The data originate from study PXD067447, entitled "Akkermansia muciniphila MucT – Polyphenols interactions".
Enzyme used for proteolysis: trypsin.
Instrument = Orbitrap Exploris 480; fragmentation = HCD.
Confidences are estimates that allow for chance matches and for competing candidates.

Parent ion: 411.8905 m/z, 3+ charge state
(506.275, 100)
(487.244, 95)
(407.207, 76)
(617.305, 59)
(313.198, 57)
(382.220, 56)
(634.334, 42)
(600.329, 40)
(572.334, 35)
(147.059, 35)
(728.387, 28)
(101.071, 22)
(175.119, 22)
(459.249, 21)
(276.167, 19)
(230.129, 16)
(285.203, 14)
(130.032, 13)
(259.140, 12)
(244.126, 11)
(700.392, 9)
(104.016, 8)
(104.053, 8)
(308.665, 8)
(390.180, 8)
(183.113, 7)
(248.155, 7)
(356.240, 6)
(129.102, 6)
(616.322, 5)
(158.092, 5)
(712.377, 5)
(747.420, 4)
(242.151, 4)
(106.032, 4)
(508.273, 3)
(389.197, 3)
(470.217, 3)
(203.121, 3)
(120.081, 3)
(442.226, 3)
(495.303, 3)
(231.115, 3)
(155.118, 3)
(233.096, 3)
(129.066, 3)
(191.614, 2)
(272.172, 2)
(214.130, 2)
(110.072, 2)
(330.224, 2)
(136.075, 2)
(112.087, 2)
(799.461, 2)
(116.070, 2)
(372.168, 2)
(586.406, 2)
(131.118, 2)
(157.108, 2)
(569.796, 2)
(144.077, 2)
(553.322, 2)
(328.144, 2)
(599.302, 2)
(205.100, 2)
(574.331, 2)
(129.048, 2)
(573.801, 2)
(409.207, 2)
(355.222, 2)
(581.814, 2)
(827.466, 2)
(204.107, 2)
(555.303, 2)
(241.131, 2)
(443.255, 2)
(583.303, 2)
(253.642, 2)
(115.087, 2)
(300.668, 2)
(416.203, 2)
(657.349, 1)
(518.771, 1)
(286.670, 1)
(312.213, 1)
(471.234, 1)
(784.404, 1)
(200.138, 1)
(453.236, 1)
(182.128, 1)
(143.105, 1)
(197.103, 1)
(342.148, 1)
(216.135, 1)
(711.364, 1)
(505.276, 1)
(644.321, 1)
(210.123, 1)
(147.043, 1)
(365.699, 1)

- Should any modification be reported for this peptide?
  Yep: propionamide on C4.

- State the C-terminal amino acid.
  Arginine, written R.

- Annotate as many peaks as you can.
  101.071: imm(Q), 104.053: imm(M), 112.087: imm(R-NH3), 157.108: y1-H2O, 158.092: y1-NH3, 175.119: y1, 197.103: b2-NH3, 203.121: int(VM-CO), 204.107: y3^2, 205.100: int(MT-CO), 214.130: b2, 231.115: int(VM), 233.096: int(MT), 242.151: int(LQ), 244.126: b4^2, 253.642: y4^2, 259.140: y2-NH3, 276.167: y2, 285.203: a3, 300.668: b5^2, 308.665: y5-H2O^2, 313.198: b3, 365.699: y6-NH3^2, 389.197: y3-H2O, 390.180: y3-NH3, 407.207: y3, 459.249: a4, 470.217: b4-NH3, 471.234: b8-NH3^2, 487.244: b4, 506.275: y4, 572.334: a5, 583.303: b5-NH3, 600.329: b5, 616.322: y5-H2O, 617.305: y5-NH3, 634.334: y5, 700.392: a6, 711.364: b6-NH3, 728.387: b6, 747.420: y6

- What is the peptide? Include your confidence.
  {"RGVC[Propionamide]LQVMTR": "90%"}

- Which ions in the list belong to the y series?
  y1, y2, y3, y4, y5 and y6.

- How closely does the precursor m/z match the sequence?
  The expected m/z is 411.8900, making the error +1.2 ppm.

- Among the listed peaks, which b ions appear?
  b2, b3, b4, b5 and b6.

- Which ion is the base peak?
  Ion y4 is the peak at m/z 506.275: the last 4 residues (VMTR), charge 1+.